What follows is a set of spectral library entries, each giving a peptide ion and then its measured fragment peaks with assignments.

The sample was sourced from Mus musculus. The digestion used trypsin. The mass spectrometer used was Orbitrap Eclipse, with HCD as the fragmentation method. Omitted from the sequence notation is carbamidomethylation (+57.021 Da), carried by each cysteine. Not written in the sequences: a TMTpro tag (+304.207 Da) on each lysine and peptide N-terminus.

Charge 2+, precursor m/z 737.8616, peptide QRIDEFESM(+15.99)
1) 110.071 (6%)
2) 120.081 (7%) imm F
3) 166.053 (9%) y1
4) 181.580 (10%)
5) 189.087 (8%) y2-CH4SO
6) 230.170 (11%)
7) 233.180 (6%)
8) 245.076 (4%)
9) 253.085 (10%) y2
10) 295.190 (4%)
11) 305.214 (15%) tag ion
12) 322.240 (4%)
13) 323.224 (4%)
14) 388.287 (6%)
15) 409.246 (30%) b4 2+
16) 421.309 (4%)
17) 431.257 (13%)
18) 433.272 (5%) b1
19) 451.319 (9%)
20) 459.769 (5%)
21) 473.767 (13%) b5 2+
22) 533.303 (22%)
23) 547.301 (11%) b6 2+
24) 568.822 (23%)
25) 572.346 (5%) b2-NH3
26) 597.825 (14%)
27) 611.822 (29%) b7 2+
28) 620.335 (7%)
29) 624.334 (4%)
30) 641.340 (16%)
31) 655.338 (11%) b8 2+
32) 657.348 (6%)
33) 662.365 (5%)
34) 662.843 (4%)
35) 664.343 (10%)
36) 685.430 (4%) b3-NH3
37) 688.904 (20%)
38) 696.856 (6%)
39) 697.909 (15%)
40) 705.861 (100%) precursor-CH4SO 2+
41) 720.366 (5%)
42) 728.855 (6%) precursor-H2O 2+
43) 800.457 (6%) b4-NH3
44) 817.483 (7%) b4
45) 929.498 (11%) b5-NH3
46) 946.540 (10%)
47) 1065.597 (4%) a6
48) 1076.566 (5%) b6-NH3
49) 1093.591 (4%) b6
50) 1194.639 (11%) a7
51) 1216.663 (4%)
52) 1220.677 (4%)
53) 1221.681 (5%)
54) 1222.637 (7%) b7
55) 1238.573 (5%)
56) 1249.578 (19%)
57) 1250.577 (29%)
58) 1253.588 (21%)
59) 1254.591 (21%)
60) 1255.595 (27%)
61) 1296.562 (5%)
62) 1314.575 (6%)
63) 1317.586 (5%)
64) 1319.592 (7%)
Probability correct: 0.99

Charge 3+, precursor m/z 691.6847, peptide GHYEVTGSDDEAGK
1) 110.071 (14%) imm H
2) 136.075 (15%) imm Y
3) 175.119 (9%)
4) 181.578 (39%)
5) 230.170 (40%)
6) 232.176 (11%)
7) 233.180 (19%)
8) 248.193 (13%)
9) 277.219 (8%)
10) 305.214 (49%) tag ion
11) 319.193 (11%)
12) 322.241 (27%)
13) 323.225 (8%)
14) 331.682 (7%) b3 2+
15) 350.235 (10%)
16) 382.206 (10%)
17) 388.287 (23%)
18) 396.203 (30%) b4 2+
19) 420.240 (7%)
20) 434.257 (12%)
21) 442.238 (8%)
22) 445.738 (10%) b5 2+
23) 451.319 (69%) y1
24) 475.284 (16%)
25) 499.295 (18%) b2
26) 508.341 (18%) y2
27) 519.273 (100%)
28) 522.356 (38%)
29) 548.372 (22%)
30) 560.370 (7%)
31) 579.378 (14%) y3
32) 580.362 (12%)
33) 616.790 (8%) b9-H2O 2+
34) 618.341 (29%)
35) 633.862 (80%)
36) 637.383 (8%)
37) 642.379 (10%)
38) 642.817 (7%)
39) 642.866 (52%)
40) 645.425 (10%)
41) 659.018 (9%)
42) 662.357 (8%) b3
43) 679.431 (9%)
44) 682.850 (49%)
45) 742.477 (13%)
46) 746.399 (9%)
47) 748.452 (79%)
48) 765.443 (16%)
49) 766.462 (29%)
50) 791.398 (9%) b4
51) 846.428 (39%)
52) 861.427 (31%)
53) 932.464 (8%)
54) 1090.581 (8%)
55) 1092.584 (8%)
56) 1093.587 (11%)
57) 1106.580 (10%)
58) 1204.626 (8%)
59) 1221.639 (36%)
60) 1222.639 (37%)
61) 1224.649 (18%)
62) 1225.651 (24%)
63) 1226.655 (31%)
64) 1227.657 (38%)
Probability correct: 0.99

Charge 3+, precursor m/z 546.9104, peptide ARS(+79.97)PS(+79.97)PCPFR
1) 110.071 (6%)
2) 136.062 (41%)
3) 158.092 (6%) y1-NH3
4) 167.081 (5%)
5) 175.119 (31%) y1
6) 181.575 (12%)
7) 181.582 (7%)
8) 217.133 (6%)
9) 230.170 (7%)
10) 230.183 (7%)
11) 245.128 (5%)
12) 259.074 (8%)
13) 266.680 (24%) b2 2+
14) 275.685 (7%)
15) 292.639 (28%)
16) 293.140 (39%)
17) 293.638 (12%)
18) 296.198 (8%)
19) 301.190 (57%) b3-H3PO4 2+
20) 305.214 (11%) tag ion
21) 310.196 (6%)
22) 322.241 (6%)
23) 336.181 (24%)
24) 349.717 (6%) b4-H3PO4 2+
25) 350.179 (34%) b3 2+
26) 360.668 (15%)
27) 375.714 (6%)
28) 376.251 (9%) b1
29) 384.227 (26%)
30) 393.233 (32%)
31) 402.213 (24%) y3-NH3
32) 419.240 (22%) y3
33) 433.216 (64%) b5-H3PO4 2+
34) 447.700 (7%)
35) 451.320 (18%)
36) 475.589 (10%)
37) 475.918 (15%)
38) 481.593 (53%)
39) 487.596 (77%)
40) 490.331 (5%)
41) 493.600 (15%)
42) 508.249 (6%)
43) 514.252 (40%) precursor-H3PO4 3+
44) 520.255 (23%)
45) 521.774 (5%)
46) 564.404 (11%)
47) 633.306 (5%)
48) 635.815 (6%)
49) 641.318 (6%)
50) 641.817 (13%)
51) 643.824 (12%)
52) 644.326 (13%)
53) 650.323 (6%)
54) 650.823 (15%)
55) 652.327 (8%)
56) 652.830 (12%)
57) 653.332 (18%)
58) 676.323 (100%) y5
59) 690.805 (6%)
60) 745.344 (8%) y6-H3PO4
61) 773.339 (8%)
62) 842.396 (54%) y7-H3PO4
63) 860.407 (13%)
64) 911.417 (7%)
Probability correct: 0.99

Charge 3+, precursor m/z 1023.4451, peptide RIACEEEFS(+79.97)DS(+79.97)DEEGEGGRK
1) 181.578 (20%)
2) 223.155 (8%)
3) 230.170 (21%)
4) 233.180 (9%)
5) 289.162 (7%)
6) 305.214 (33%) tag ion
7) 322.241 (6%)
8) 361.235 (21%) y4 2+
9) 388.288 (19%)
10) 419.294 (14%)
11) 444.289 (13%)
12) 451.320 (26%) y1
13) 454.268 (22%) y6 2+
14) 461.316 (25%) b1
15) 475.226 (7%)
16) 518.789 (14%) y7 2+
17) 532.281 (7%) b6 2+
18) 546.405 (8%) a2
19) 557.373 (10%) b2-NH3
20) 574.305 (9%) y8-H2O 2+
21) 583.310 (25%) y8 2+
22) 596.801 (8%) b7 2+
23) 628.410 (10%) b3-NH3
24) 675.335 (15%) y10-H3PO4 2+
25) 704.437 (8%) y4-NH3
26) 721.465 (8%) y4
27) 733.311 (9%)
28) 854.384 (8%)
29) 906.516 (16%) a5
30) 917.359 (7%)
31) 917.484 (7%) b5-NH3
32) 925.495 (31%)
33) 934.511 (17%) b5
34) 948.794 (7%)
35) 952.125 (10%)
36) 952.455 (22%)
37) 958.127 (100%)
38) 964.131 (26%)
39) 1004.477 (7%)
40) 1005.477 (10%)
41) 1008.486 (9%)
42) 1010.495 (8%)
43) 1035.558 (14%) a6
44) 1046.527 (8%) b6-NH3
45) 1063.554 (17%) b6
46) 1147.597 (6%) y8-H2O
47) 1164.601 (17%) a7
48) 1175.569 (7%) b7-NH3
49) 1192.596 (21%) b7
50) 1211.533 (9%)
51) 1220.537 (29%)
52) 1229.544 (11%)
53) 1311.668 (7%)
54) 1347.610 (14%)
55) 1356.119 (15%)
56) 1356.620 (40%)
57) 1365.122 (9%)
58) 1371.119 (9%)
59) 1408.683 (8%) b9-H3PO4
60) 1425.714 (6%)
61) 1523.712 (34%) b10-H3PO4
62) 1541.724 (8%)
63) 1707.760 (26%)
64) 1725.770 (16%)
Probability correct: 0.99